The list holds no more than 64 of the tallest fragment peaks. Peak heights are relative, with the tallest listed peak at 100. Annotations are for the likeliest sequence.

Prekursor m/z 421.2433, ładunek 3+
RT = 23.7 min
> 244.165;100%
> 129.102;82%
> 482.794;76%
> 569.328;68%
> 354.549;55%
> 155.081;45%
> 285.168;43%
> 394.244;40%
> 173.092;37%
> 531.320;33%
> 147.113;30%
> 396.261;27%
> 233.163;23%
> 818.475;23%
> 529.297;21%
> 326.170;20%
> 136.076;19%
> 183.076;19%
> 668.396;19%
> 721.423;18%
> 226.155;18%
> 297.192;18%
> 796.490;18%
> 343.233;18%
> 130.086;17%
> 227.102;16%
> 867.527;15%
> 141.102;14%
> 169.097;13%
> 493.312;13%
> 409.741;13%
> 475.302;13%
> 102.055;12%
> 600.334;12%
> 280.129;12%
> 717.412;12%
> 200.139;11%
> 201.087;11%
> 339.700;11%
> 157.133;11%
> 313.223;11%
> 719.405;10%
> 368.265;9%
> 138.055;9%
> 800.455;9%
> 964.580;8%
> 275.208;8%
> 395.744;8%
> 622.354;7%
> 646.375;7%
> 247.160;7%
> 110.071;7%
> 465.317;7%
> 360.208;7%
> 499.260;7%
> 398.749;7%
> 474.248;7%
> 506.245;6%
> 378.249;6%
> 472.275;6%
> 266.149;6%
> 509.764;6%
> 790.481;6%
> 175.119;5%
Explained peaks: a1 (102.055), y1-H2O (129.102), y1-NH3 (130.086), AP-CO internal (141.102), y1 (147.113), AP internal (169.097), a2 (173.092), b2-H2O (183.076), b2 (201.087), y2-H2O (226.155), PE internal (227.102), y2 (244.165), APP internal (266.149), b3-H2O (280.129), y5++ (285.168), PAK internal (297.192), VPE internal (326.170), y3 (343.233), y10+++ (354.549), PPAK internal (394.244), PAKV internal (396.261), y7++ (398.749), y4 (472.275), y9++ (482.794), PPAKV internal (493.312), y10++ (531.320), y5 (569.328), PAKVPE internal (622.354), y6 (668.396), y7 (796.490), y8 (867.527), y9 (964.580)
Rank 1: EAPPAKVPEVPK
Match probability: 99%
Monoisotopic mass: 1260.7078 Da
Precursor error: +0.2 ppm
Matched intensity: 70%
Bond coverage: 10 of 11
From protein: Titin (TTN, Q8WZ42)
Taxon: Homo sapiens
Neutral mass: 1260.708 Da
Residues whose order the peaks leave open: E1-A2
Looks chimeric with: KAITDAAM[+15.9949]M[+15.9949]AEELKK (4+), giving b2 (200.139), y2 (275.208), b3 (313.223), b5 (529.297), b6 (600.334), y5 (646.375), y6 (717.412)

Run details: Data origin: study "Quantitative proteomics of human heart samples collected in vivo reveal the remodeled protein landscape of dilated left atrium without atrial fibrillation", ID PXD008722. This sample is of Homo sapiens origin. Experimental condition: material: right atrium biopsy; clinical group: mitral valve regurgitation; fraction: 11. Cleavage enzyme: trypsin. Instrument: Q Exactive (fragmentation by HCD).